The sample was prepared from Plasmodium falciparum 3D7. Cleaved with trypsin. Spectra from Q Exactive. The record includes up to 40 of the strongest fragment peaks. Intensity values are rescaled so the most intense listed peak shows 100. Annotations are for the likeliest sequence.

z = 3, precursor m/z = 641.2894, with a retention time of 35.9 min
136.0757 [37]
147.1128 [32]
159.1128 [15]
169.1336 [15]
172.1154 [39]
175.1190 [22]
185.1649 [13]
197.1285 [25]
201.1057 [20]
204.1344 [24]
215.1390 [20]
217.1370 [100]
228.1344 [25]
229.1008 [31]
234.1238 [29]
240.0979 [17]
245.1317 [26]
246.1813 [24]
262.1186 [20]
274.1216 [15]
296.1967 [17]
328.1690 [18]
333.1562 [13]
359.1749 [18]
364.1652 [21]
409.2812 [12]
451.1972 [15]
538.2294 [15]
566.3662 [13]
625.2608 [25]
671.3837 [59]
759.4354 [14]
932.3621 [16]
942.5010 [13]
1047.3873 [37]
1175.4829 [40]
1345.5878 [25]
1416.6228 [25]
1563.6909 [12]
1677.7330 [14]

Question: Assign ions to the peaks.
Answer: 147.11 (y1) | 204.13 (y2) | 217.14 (a2) | 228.13 (internal LN) | 234.12 (internal NF-CO) | 245.13 (b2) | 262.12 (internal NF) | 333.16 (internal NFA) | 359.17 (b3) | 364.17 (y3) | 451.20 (y4) | 538.23 (y5) | 625.26 (y6) | 932.36 (y8) | 1047.39 (y9) | 1175.48 (y10) | 1345.59 (y12) | 1416.62 (y13) | 1563.69 (y14) | 1677.73 (y15)

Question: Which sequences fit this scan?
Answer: MLNFAGIKDC(+57.02)FSSSC(+57.02)GK (secure)

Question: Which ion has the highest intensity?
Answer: You are looking at a2 at m/z 217.1370, which corresponds to the first 2 residues (ML), charge 1+, minus CO.

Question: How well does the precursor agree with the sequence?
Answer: That is an error of -3.6 ppm, since the calculated m/z is 641.2917.

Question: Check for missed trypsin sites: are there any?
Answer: 1 missed: after K8.